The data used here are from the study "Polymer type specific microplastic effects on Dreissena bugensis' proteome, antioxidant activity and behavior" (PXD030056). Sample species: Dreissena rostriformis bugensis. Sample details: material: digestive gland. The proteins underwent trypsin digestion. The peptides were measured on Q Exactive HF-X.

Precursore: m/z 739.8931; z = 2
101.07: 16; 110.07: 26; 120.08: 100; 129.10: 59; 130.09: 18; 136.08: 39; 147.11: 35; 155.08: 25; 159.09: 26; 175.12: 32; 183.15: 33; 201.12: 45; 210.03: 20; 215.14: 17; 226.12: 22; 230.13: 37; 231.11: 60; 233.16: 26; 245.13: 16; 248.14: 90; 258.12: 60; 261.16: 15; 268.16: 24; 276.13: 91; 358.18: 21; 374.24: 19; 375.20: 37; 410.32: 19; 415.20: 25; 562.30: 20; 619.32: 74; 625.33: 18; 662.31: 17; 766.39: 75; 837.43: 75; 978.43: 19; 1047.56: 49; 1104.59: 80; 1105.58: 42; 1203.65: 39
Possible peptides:
- QFVGPLAFGGMNLK, very strong
Modifications: none; Formula: C69H107N17O17S; Calculated mass: 1477.7752 Da; Mass error: -2.4 ppm; Intensity explained: 67%; Backbone bonds with an ion: 9 of 13; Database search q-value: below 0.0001; Source protein: Phosducin domain-containing protein (DPMN_191013, A0A9D3Y3Y9); Neutral mass: 1477.772 Da; Order not shown by the fragments: Q1-F2, P5-L6, G10-M11, N12-L13
Labelled peaks: 101.07 (a1), 120.08 (imm F), 129.10 (y1-H2O), 130.09 (y1-NH3), 147.11 (y1), 155.08 (internal-GP), 248.14 (a2), 258.12 (b2-H2O), 268.16 (internal-GPL), 276.13 (b2), 358.18 (b3-NH3), 374.24 (y3), 375.20 (b3), 415.20 (b4-NH3), 562.30 (y5), 619.32 (y6), 625.33 (b6-NH3), 766.39 (y7), 837.43 (y8), 1047.56 (y10), 1104.59 (y11), 1203.65 (y12)